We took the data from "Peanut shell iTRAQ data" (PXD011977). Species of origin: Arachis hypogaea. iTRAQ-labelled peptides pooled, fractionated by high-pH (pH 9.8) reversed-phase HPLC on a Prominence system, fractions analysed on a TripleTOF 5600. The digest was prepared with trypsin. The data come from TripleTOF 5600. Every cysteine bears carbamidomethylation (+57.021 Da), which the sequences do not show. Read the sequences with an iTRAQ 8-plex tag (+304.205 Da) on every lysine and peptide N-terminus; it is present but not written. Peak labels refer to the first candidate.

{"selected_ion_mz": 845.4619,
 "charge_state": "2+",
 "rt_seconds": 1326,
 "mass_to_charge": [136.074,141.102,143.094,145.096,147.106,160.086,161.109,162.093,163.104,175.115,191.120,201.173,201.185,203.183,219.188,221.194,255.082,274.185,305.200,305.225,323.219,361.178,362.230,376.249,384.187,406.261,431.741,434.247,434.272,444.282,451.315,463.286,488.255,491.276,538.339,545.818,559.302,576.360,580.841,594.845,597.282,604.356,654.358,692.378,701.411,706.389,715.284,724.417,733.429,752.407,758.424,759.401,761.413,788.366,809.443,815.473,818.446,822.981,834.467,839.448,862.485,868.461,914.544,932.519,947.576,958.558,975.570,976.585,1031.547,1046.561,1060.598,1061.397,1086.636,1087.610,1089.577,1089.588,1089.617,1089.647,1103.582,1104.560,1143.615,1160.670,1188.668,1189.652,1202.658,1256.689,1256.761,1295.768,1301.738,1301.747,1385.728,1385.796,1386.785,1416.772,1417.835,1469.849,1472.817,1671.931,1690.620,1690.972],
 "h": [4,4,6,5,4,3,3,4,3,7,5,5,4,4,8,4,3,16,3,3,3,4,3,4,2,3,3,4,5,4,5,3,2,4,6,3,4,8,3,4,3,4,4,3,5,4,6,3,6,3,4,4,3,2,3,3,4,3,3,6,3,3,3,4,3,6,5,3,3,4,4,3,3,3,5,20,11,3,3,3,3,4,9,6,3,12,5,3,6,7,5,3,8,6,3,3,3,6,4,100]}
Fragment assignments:
274.185	y2 +VR
758.424	y7
1256.689	y12
434.247	b1 +E
491.276	b2 +G
604.356	b3 +L
932.519	b6 +QTV
1060.598	b8 +GA
1301.738	b10 +LQ
1416.772	b11 +D
406.261	a1
463.286	a2
576.360	a3
Proposed sequence: EGLQTVGALQDVR
Posterior probability: 90%
PTMs: only the fixed ones | Formula: C65[13C]7H124N21[15N]O24 | Monoisotopic mass: 1688.9364 Da | Residues whose order the peaks leave open: Q4-V6, G7-A8, L9-Q10, V12-R13